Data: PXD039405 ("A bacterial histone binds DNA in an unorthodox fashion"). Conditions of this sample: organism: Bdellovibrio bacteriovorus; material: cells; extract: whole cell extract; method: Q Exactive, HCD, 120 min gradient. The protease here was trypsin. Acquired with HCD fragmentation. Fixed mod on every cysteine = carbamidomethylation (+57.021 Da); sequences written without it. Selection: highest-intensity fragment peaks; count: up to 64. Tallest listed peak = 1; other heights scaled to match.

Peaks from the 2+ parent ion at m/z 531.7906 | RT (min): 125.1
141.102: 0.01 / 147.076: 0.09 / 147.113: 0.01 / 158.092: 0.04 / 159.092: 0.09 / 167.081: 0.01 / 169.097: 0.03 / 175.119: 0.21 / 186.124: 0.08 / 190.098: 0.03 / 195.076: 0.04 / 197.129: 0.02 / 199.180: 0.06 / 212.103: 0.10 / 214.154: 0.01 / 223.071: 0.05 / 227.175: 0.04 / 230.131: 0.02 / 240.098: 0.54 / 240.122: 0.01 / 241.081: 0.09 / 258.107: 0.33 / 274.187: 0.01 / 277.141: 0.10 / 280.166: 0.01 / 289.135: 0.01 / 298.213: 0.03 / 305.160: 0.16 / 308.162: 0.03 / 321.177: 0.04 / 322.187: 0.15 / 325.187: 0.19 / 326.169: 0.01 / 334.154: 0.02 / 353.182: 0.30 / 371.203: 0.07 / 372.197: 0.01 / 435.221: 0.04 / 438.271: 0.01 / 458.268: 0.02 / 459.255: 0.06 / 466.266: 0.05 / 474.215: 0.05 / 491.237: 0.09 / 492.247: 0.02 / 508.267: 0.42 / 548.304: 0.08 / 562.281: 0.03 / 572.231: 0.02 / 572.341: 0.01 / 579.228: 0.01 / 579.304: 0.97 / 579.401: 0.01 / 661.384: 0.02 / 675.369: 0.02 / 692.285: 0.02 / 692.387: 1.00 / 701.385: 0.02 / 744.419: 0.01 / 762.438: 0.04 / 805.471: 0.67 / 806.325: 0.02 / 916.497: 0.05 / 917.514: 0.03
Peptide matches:
1) EQILAWFR (0.99)
Modifications: none; Elemental formula: C51H75N13O12; Calculated monoisotopic mass: 1061.5658 Da; Bonds covered: 6 of 7; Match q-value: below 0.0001; Protein match: PLD phosphodiesterase domain-containing protein (Bd3603, Q6MHE6); Species: Bdellovibrio bacteriovorus; Stretches of unproven order: E1-Q2
Peak assignments:
y1 175.119
y2 322.187
y3 508.267
y4 579.304
y5 692.387
y6 805.471
b2 258.107
y1-NH3 158.092
y2-NH3 305.160
y3-NH3 491.237
y4-NH3 562.281
y7-NH3 916.497
b2-H2O 240.098
b2-NH3 241.081
b3-H2O 353.182
b4-H2O 466.266
int(IL-CO) 199.180
int(IL) 227.175
int(ILA) 298.213
int(WF) 334.154
imm. W 159.092
Further peaks fit a co-eluting peptide: NVNDELM[Oxidation]TLLNSSK, charge 3, m/z 531.93; its peaks: y1 147.113, y3 321.177, y4 435.221, y5 548.304, b5 572.231, y6 661.384, y7 762.438